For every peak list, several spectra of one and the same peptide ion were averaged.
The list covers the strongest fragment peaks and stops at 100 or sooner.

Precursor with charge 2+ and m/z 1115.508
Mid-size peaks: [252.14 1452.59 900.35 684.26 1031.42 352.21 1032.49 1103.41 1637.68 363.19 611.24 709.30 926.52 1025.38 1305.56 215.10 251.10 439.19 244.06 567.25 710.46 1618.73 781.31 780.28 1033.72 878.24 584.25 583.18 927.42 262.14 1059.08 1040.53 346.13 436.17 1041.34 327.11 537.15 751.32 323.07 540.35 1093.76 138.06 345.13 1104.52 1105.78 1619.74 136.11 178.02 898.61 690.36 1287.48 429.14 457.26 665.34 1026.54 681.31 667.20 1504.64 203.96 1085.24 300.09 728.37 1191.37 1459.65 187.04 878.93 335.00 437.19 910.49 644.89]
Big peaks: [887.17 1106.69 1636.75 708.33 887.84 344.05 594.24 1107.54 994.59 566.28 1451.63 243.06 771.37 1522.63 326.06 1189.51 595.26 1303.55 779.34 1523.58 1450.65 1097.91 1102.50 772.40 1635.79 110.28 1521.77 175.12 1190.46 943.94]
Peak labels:
  175.12 y1
  262.14 y2
  363.19 y3
  583.18 y5
  684.26 y6
  771.37 y7
  900.35 y8
  1031.42 y9
  1102.50 y10
  1189.51 y11
  1451.63 y13
  1522.63 y14
  1636.75 y15
  887.84 y16^2
  943.94 y17^2
  994.59 y18^2
  1059.08 y19^2
  243.06 b2
  344.05 b3
  457.26 b4
  594.24 b5
  708.33 b6
  779.34 b7
  926.52 b8
  1459.65 b13
  346.13 y3-17
  1287.48 y12-17
  1504.64 y14-18
  326.06 b3-18
  439.19 b4-18
  690.36 b6-18
  215.10 a2
  751.32 a7
  566.28 a5 or y5-17
  1106.69 p-18^2
  136.11 immonium Y
  709.30 b6 isotope
  780.28 b7 isotope
  1103.41 y10 isotope
  1190.46 y11 isotope
  1452.59 y13 isotope
  1523.58 y14 isotope
  1637.68 y15 isotope
Top candidate: IETLHNAFN[Deamidated]SAMESTGYTSR
Conf.: 60%
Not ruled out: IETLHN[Deamidated]AFNSAMESTGYTSR 40%

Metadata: Taxonomy: Zea mays. The peptide ions were fragmented by HCD. Fragments were measured at unit resolution, so match them within 0.5 m/z.